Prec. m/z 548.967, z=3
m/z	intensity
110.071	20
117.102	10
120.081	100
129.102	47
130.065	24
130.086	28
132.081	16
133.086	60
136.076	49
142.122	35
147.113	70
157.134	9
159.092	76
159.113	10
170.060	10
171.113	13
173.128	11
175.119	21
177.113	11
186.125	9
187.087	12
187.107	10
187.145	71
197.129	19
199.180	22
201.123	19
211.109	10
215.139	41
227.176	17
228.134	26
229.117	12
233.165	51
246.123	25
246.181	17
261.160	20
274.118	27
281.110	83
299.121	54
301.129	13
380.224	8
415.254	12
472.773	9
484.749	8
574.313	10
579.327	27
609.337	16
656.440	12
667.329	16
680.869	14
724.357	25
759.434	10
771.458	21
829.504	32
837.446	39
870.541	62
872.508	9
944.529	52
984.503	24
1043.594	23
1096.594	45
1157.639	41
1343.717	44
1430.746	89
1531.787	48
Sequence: ITSWNVDGLRAWVK
Certainty: 0.99
Molecular formula: C76H117N21O20
Monoisotopic mass: 1643.8784 Da
Cleavages seen: 9 of 13
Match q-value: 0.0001
Ions assigned:
y1-H2O	129.10
y1-NH3	130.09
y1	147.11
imm. W	159.09
a2	187.15
b2-H2O	197.13
b2	215.14
y2	246.18
y7++	415.25
y8++	472.77
y10++	579.33
y7	829.50
y8	944.53
y9	1043.59
y10	1157.64
y11	1343.72
y12	1430.75
y13	1531.79

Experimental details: Sampled organism(s): Danio rerio. The peptides result from digestion with trypsin. Mass spectrometer used: Q Exactive. Processing: isotope clusters collapsed and converted to charge 1; other peaks left as measured.